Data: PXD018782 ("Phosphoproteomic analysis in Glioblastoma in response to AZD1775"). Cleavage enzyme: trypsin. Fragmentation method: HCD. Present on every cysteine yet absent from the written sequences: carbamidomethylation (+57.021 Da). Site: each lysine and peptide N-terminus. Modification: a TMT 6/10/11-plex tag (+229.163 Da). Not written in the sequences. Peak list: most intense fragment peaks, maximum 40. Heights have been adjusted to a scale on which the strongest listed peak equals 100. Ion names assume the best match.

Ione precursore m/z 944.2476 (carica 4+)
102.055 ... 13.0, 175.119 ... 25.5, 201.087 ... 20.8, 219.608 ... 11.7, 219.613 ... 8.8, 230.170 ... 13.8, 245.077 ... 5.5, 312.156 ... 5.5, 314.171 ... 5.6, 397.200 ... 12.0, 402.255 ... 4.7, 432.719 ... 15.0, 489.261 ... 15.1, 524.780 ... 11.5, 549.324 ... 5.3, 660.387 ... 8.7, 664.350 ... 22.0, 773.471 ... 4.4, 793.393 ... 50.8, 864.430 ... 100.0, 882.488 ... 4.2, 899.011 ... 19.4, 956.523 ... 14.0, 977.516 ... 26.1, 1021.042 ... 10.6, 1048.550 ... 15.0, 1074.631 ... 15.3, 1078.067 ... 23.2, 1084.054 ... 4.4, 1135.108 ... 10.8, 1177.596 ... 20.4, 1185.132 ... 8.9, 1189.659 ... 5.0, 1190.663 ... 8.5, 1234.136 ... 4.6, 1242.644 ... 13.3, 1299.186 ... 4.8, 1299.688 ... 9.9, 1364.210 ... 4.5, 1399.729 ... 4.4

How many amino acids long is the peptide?
Residue count: 29.

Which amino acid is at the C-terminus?
R, that is, arginine.

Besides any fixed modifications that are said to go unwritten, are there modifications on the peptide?
None.

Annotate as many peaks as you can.
175.119 [y1], 660.387 [y5], 773.471 [y6], 1074.631 [y9], 1189.659 [y10], 899.011 [y13 2+], 956.523 [y14 2+], 1021.042 [y15 2+], 1078.067 [y16 2+], 1185.132 [y18 2+], 1242.644 [y19 2+], 1299.186 [y20 2+], 402.255 [b2], 549.324 [b3], 664.350 [b4], 793.393 [b5], 864.430 [b6], 977.516 [b7], 1048.550 [b8], 1177.596 [b9], 1234.136 [y19-NH3 2+], 201.087 [int EA], 245.077 [int DE], 314.171 [int EAI], 102.055 [immonium E], 230.170 [whole tag], 1299.688 [y20 2+ iso1]

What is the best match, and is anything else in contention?
1. TAFDEAIAELDTLNEDSYKDSTLIMQLLR (confident)